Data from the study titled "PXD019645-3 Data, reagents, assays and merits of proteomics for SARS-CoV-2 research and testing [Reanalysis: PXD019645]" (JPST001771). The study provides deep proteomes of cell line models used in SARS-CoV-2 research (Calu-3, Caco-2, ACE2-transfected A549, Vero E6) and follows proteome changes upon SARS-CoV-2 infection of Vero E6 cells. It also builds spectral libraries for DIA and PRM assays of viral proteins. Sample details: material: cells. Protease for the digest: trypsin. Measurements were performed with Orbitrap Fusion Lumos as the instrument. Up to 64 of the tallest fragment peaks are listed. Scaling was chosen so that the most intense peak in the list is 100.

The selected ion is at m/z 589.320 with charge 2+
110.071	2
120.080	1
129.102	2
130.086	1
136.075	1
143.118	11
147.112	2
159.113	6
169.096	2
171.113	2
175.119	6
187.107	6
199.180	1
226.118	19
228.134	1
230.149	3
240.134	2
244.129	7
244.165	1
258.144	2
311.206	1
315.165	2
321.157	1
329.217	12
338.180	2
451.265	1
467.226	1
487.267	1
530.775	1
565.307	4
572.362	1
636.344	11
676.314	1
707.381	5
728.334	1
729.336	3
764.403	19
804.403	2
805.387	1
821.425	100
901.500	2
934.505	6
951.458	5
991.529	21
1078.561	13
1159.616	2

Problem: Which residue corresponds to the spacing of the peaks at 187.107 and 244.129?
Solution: The gap equals 57.022 and corresponds to glycine (G), which has a residue mass of 57.021.

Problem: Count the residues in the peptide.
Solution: The peptide has 12 residues.

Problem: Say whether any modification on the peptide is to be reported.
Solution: No, none.

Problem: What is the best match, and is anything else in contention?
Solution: {"VSGIGGAANLYR": "almost certain, 99%"}

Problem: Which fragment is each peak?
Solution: 136.075 [imm(Y)], 143.118 [internal-GI-CO], 159.113 [a2], 169.096 [b2-H2O], 171.113 [internal-GI], 175.119 [y1], 187.107 [b2], 226.118 [b3-H2O], 228.134 [internal-NL], 240.134 [internal-SGI-H2O], 244.129 [b3], 258.144 [internal-SGI], 315.165 [internal-SGIG], 321.157 [y2-NH3], 338.180 [y2], 451.265 [y3], 530.775 [y11-H2O²⁺], 565.307 [y4], 636.344 [y5], 707.381 [y6], 764.403 [y7], 804.403 [y8-NH3], 821.425 [y8], 934.505 [y9], 991.529 [y10], 1078.561 [y11]